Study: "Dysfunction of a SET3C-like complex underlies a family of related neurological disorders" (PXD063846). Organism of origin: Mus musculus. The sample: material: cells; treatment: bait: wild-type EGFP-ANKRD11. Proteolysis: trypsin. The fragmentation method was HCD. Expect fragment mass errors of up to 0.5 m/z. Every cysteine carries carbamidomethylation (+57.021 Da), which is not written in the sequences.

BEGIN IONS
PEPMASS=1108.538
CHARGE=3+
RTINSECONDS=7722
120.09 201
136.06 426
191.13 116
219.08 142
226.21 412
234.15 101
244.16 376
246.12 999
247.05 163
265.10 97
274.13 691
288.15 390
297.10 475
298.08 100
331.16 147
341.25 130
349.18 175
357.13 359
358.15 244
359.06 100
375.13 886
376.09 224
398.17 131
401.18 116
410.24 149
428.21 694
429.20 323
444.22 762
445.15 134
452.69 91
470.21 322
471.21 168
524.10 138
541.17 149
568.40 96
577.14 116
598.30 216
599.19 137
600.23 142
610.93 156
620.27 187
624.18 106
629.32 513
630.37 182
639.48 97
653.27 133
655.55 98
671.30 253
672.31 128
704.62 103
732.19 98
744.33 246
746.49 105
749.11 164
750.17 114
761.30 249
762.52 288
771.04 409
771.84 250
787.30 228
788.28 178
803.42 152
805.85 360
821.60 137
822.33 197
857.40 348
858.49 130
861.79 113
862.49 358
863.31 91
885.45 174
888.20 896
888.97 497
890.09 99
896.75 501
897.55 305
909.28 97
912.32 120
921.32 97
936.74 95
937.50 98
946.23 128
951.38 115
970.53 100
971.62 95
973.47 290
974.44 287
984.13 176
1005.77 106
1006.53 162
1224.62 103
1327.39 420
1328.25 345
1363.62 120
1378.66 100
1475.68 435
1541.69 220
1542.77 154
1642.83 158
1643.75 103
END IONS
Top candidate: CITPQAPQCYAEYVTYTGSYLLDGKPLSK
Est. probability: 0.99
Formula: C149H227N35O47S2
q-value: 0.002
Organism: Mus musculus
Precursor neutral mass: 3322.592 Da
Termini: one end was not made by the enzyme
Order not shown by the fragments: C1-I2, P4-Q5, P7-V14, S19-Y20, G24-K25, P26-L27, S28-K29
Annotation: 234.15 [y2] | 444.22 [y4] | 629.32 [y6] | 744.33 [y7] | 857.40 [y8] | 970.53 [y9] | 610.93 [y11(2+)] | 639.48 [y12(2+)] | 1378.66 [y13] | 1541.69 [y14] | 1642.83 [y15] | 1327.39 [y23(2+)] | 1475.68 [y26(2+)] | 274.13 [b2] | 375.13 [b3] | 600.23 [b5] | 671.30 [b6] | 973.47 [b16(2+)] | 762.52 [y14-18(2+)] | 357.13 [b3-18] | 653.27 [b6-18] | 246.12 [a2] | 136.06 [imm Y] | 376.09 [b3 M+1] | 445.15 [y4 M+1] | 630.37 [y6 M+1] | 672.31 [b6 M+1] | 858.49 [y8 M+1] | 1542.77 [y14 M+1] | 1643.75 [y15 M+1]